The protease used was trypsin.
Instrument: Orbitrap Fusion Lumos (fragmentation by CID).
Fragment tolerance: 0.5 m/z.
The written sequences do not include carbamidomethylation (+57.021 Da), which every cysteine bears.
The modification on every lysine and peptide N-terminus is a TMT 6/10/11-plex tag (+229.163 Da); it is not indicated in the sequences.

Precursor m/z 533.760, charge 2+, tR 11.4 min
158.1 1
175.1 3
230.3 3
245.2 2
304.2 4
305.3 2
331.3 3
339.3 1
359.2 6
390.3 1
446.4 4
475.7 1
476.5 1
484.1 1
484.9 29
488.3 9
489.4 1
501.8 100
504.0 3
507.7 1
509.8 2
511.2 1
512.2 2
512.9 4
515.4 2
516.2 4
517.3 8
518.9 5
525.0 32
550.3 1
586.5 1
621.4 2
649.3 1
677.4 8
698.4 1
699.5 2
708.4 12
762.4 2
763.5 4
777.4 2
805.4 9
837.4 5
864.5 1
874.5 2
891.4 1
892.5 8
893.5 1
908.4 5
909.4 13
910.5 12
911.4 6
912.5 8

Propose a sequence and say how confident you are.
* ESACQSR [99%]

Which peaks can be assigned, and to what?
- parent-H2O 2+, 525.0
- y6, 708.4
- b5, 805.4
- b6, 892.5
- b4, 677.4
- b3, 517.3
- b1, 359.2
- b2, 446.4
- a1, 331.3
- y1, 175.1
- y5, 621.4
- b6 13C, 893.5

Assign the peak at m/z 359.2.
The signal at m/z 359.2 corresponds to b1, namely the first residue (E), charge 1+.

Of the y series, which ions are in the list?
y1, y5 and y6.

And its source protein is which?
Cyclic AMP-dependent transcription factor ATF-6 alpha (ATF6, P18850), residues 318 to 324 (shared; other genes: 1).

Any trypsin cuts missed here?
Missed sites: 0.